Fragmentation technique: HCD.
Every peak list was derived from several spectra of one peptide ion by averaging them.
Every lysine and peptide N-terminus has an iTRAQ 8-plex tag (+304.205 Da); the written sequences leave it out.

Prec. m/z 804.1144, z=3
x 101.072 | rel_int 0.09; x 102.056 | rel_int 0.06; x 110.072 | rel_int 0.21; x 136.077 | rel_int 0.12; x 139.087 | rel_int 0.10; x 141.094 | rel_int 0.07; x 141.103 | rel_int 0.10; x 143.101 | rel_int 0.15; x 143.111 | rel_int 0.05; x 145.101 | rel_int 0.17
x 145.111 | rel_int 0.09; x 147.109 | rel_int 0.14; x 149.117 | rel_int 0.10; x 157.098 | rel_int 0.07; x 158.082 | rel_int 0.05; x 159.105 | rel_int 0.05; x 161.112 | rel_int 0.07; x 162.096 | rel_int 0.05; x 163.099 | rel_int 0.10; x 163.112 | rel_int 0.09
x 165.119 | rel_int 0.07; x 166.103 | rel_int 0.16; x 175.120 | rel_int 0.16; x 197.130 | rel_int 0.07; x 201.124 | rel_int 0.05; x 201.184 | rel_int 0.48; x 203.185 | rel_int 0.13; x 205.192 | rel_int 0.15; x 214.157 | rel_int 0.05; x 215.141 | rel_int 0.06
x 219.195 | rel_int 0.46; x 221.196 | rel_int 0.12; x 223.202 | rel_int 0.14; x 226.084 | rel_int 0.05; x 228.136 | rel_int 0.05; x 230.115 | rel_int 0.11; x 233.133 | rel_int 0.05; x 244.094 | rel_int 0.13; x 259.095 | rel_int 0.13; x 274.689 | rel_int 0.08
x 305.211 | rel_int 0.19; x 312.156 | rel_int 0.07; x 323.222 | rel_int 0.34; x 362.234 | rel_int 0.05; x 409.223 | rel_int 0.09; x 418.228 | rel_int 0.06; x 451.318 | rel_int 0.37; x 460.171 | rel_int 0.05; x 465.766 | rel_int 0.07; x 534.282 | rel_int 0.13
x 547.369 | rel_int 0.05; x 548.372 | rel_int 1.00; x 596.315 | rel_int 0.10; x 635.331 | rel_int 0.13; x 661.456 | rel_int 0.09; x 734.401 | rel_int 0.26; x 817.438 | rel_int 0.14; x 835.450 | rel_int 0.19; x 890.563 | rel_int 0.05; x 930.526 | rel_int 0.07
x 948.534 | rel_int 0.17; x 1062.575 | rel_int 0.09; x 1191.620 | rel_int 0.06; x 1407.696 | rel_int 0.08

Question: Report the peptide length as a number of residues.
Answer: 17 amino acid residues.

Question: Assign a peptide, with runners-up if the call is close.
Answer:
1. GGDTVTLNETDLTQIPK | very high

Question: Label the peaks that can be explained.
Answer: 101.072 [imm(Q)] | 102.056 [imm(E)] | 274.689 [y(2)++] | 305.211 [cleaved tag] | 362.234 [b(1)] | 451.318 [y(1)] | 460.171 [internal-NETD] | 534.282 [b(3)] | 548.372 [y(2)] | 635.331 [b(4)] | 661.456 [y(3)] | 734.401 [b(5)] | 817.438 [b(6)-H2O] | 835.450 [b(6)] | 890.563 [y(5)] | 930.526 [b(7)-H2O] | 948.534 [b(7)] | 1062.575 [b(8)] | 1191.620 [b(9)] | 1407.696 [b(11)]

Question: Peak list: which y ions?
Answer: y1, y2, y3 and y5.